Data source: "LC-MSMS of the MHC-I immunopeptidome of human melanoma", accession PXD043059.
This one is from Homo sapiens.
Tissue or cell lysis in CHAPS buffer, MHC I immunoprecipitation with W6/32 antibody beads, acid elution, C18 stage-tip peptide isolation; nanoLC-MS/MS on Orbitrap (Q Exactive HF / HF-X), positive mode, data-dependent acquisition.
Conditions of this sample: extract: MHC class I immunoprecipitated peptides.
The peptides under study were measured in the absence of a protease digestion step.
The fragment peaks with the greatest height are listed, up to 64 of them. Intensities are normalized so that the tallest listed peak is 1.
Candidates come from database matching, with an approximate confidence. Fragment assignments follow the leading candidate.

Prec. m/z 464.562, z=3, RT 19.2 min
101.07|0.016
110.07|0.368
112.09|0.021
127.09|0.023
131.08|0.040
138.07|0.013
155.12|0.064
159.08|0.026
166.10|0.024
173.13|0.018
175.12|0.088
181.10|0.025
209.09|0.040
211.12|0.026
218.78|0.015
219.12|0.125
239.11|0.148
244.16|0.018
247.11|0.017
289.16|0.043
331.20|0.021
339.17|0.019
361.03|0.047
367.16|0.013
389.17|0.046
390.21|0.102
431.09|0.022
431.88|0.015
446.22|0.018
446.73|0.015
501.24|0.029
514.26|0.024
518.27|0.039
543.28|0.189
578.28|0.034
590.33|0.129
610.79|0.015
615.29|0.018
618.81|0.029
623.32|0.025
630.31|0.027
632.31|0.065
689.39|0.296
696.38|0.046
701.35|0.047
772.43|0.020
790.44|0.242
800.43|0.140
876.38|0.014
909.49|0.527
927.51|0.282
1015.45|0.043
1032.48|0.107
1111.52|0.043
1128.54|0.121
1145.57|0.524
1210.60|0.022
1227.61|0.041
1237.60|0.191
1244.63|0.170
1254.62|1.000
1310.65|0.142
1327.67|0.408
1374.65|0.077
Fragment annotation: 175.12: y1 +R; 289.16: y2 +N; 390.21: y3 +T; 518.27: y4 +Q; 632.31: y5 +N; 876.38: y7 +ED; 1032.48: y8 +R; 1145.57: y9 +I; 1244.63: y10 +V; 247.11: b2 +M(+15.99)V; 501.24: y4-NH3; 1015.45: y8-NH3; 1128.54: y9-NH3; 1227.61: y10-NH3; 219.12: a2; 514.26: internal IRED; 101.07: imm. Q; 112.09: imm. R-NH3
Best match: M(+15.99)VIREDNQTNR
Probability: 99%
Also possible: none found
PTMs: oxidation on M1
Calculated mass: 1390.6623 Da
Intensity explained: 24%
Cleavages seen: 9 of 10
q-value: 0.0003
Source protein: Guanine nucleotide-binding protein G(s) subunit alpha isoforms short (GNAS, P63092)
Protein positions: 255-265
Species: Homo sapiens
Observed mass: 1390.664 Da
Residues whose order the peaks leave open: E5-D6